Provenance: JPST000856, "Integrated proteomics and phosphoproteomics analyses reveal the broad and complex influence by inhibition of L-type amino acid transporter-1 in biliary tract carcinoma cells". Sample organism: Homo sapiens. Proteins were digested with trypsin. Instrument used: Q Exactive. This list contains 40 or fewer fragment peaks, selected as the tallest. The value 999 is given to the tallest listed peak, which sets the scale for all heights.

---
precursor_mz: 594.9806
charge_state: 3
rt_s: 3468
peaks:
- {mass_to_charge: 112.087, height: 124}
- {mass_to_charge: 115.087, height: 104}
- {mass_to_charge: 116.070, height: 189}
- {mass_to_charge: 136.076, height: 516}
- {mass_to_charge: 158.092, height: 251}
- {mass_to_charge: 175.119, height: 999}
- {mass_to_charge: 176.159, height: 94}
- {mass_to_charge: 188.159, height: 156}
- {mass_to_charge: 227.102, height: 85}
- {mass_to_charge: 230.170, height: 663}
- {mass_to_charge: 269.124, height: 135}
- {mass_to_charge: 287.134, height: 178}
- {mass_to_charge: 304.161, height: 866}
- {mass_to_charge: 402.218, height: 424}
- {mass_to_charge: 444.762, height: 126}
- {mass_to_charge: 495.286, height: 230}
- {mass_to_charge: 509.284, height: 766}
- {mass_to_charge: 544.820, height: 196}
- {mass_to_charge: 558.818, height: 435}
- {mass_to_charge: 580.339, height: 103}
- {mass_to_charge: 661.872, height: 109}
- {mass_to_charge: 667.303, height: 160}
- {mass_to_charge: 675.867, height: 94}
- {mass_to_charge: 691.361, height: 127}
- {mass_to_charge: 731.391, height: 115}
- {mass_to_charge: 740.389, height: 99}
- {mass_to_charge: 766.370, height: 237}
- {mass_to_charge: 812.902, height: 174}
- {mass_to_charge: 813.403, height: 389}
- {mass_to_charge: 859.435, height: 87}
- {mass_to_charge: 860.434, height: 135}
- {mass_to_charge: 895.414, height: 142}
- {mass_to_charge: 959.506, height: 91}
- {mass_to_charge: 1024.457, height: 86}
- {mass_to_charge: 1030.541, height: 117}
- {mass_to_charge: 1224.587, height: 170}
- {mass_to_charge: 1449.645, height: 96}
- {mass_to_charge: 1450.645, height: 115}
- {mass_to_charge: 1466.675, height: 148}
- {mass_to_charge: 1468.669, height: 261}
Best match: (+229.16)-GDK(+229.16)EEVAYEER
Chance of being right: 99%
Mods: a TMT 6/10/11-plex tag on the N-terminus and a TMT 6/10/11-plex tag on K3; Formula: C71[13C]8H125N17[15N]2O27; Calculated monoisotopic mass: 1781.9201 Da; Mass error: -0.1 ppm; Intensity explained: 67%; Bond coverage: 8 of 10; Source protein: Heme-binding protein 1 (HEBP1, Q9NRV9); Organism: Homo sapiens; Order not fixed by the main ion series: G1-D2, A7-Y8
Ion assignments: y(1) 175.12; y(2) 304.16; b(5)++ 509.28; tag ion 230.17; imm(Y) 136.08; b(6)++ 558.82; b(2) 402.22; y(1)-NH3 158.09; y(6) 766.37; y(2)-NH3 287.13; y(5) 667.30; y(7) 895.41; y(9)++ 691.36; b(4)++ 444.76; imm(R-NH3) 112.09; b(9)-H2O++ 731.39; b(9)++ 740.39; b(8)++ 675.87; y(8) 1024.46